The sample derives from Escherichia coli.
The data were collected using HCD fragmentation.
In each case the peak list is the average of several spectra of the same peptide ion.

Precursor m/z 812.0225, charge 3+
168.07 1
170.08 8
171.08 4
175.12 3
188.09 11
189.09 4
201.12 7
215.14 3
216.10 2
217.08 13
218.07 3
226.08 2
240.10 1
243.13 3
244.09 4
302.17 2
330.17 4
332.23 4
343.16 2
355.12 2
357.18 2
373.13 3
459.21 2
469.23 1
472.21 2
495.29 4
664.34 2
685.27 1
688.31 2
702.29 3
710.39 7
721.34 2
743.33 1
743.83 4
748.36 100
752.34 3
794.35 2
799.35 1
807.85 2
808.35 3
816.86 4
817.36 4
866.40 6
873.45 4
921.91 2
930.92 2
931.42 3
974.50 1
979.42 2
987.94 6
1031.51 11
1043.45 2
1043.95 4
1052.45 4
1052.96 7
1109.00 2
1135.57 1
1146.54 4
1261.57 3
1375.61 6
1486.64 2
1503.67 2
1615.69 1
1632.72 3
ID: TDIEN(deam)EVEQNDDGTYSQYGKK
Match probability: 0.99
Formula: C101H152N26O44
Cleavages seen: 16 of 20
Source protein: Catecholate siderophore receptor Fiu (fiu, P75780)
Order not fixed by the main ion series: T1-D2, S16-Q17, G19-K21
Fragment annotation: 189.09 = a2; 217.08 = b2; 302.17 = a3; 330.17 = b3; 332.23 = y3; 357.18 = VEQ internal; 459.21 = b4; 495.29 = y4; 685.27 = b6-H2O; 688.31 = y12++; 702.29 = y18+++; 710.39 = y6; 743.33 = y13-H2O++; 743.83 = y13-NH3++; 752.34 = y13++; 807.85 = y14-H2O++; 808.35 = y14-NH3++; 816.86 = y14++; 817.36 = y14++ iso1; 866.40 = y15++; 873.45 = y7; 921.91 = y16-H2O++; 930.92 = y16++; 931.42 = y16++ iso1; 974.50 = y8; 979.42 = y17-H2O++; 1031.51 = y9; 1043.95 = y18-H2O++; 1052.96 = y18++; 1146.54 = y10; 1261.57 = y11; 1375.61 = y12; 1486.64 = y13-NH3; 1503.67 = y13; 1615.69 = y14-NH3; 1632.72 = y14